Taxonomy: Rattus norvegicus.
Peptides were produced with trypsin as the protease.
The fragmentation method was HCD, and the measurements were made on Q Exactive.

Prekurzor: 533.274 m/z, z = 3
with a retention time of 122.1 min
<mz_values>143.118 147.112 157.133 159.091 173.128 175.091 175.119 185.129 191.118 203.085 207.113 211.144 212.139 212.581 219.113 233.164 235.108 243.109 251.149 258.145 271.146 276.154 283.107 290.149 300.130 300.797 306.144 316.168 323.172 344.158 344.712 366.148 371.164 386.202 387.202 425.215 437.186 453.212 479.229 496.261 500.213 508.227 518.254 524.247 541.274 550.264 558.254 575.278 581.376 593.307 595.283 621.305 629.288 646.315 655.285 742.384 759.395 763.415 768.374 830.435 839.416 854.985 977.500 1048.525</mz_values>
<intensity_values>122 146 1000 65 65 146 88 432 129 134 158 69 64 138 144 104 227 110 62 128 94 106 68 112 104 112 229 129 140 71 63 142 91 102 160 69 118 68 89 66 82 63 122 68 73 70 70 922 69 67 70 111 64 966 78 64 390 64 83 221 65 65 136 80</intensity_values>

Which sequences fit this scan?
ALMAYAFALAGNQEK (confidence 99%)

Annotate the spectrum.
147.112: y1
157.133: a2
175.091: internal MA-CO
185.129: b2
191.118: internal AF-CO
203.085: internal MA
207.113: internal AY-CO
219.113: internal AF
235.108: internal AY
243.109: internal NQ
258.145: y2-H2O
276.154: y2
290.149: internal AFA
300.130: internal GNQ
306.144: internal AYA
316.168: b3
366.148: internal MAY
371.164: internal AGNQ
386.202: y3-H2O
387.202: b4
437.186: internal MAYA
453.212: internal AYAF
479.229: internal LMAY
518.254: y4
550.264: b5
558.254: y5-NH3
575.278: y5
593.307: a6
621.305: b6
629.288: y6-NH3
646.315: y6
759.395: y7
768.374: b7
830.435: y8
839.416: b8
977.500: y9
1048.525: y10

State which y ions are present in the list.
y1, y2, y4, y5, y6, y7, y8, y9 and y10.

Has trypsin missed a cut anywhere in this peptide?
No site was missed.

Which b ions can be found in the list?
b2, b3, b4, b5, b6, b7 and b8.